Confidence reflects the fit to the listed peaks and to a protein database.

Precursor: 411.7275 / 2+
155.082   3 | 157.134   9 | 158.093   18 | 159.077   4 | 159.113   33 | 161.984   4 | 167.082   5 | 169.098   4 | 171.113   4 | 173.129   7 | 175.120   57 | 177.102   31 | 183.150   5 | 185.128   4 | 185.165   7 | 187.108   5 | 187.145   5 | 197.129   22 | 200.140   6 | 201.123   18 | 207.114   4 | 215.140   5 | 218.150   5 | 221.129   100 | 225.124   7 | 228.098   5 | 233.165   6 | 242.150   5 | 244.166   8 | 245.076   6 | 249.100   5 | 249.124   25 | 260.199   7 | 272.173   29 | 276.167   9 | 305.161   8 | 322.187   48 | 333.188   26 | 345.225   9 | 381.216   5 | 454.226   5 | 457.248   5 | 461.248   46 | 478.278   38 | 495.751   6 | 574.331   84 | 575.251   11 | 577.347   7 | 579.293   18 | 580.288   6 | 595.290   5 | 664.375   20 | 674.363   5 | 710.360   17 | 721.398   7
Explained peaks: 175.12 = y1, 276.17 = y2, 333.19 = y3, 461.25 = y4, 574.33 = y5, 721.40 = y6, 249.12 = b2, 158.09 = y1-17, 221.13 = a2, 159.08 = int GT, 242.15 = int LQ
Candidates:
1) TFLQGTR [firm, 98%]
Chemical formula: C36H59N11O11
Mass error: +1.1 ppm
Matched intensity: 45%
Bonds covered: 6 of 6
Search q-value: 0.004
Neutral mass: 821.440 Da
Order taken from the database: none

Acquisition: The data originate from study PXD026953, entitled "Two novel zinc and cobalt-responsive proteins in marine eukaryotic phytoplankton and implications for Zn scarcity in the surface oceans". Recorded for this sample: organism: Thalassiosira pseudonana; strain: CCMP1335; material: whole cells; treatment: cobalt added (no zinc); time: log phase; medium: EDTA-buffered trace metal seawater medium. Proteins were proteolysed with trypsin. Run on Q Exactive.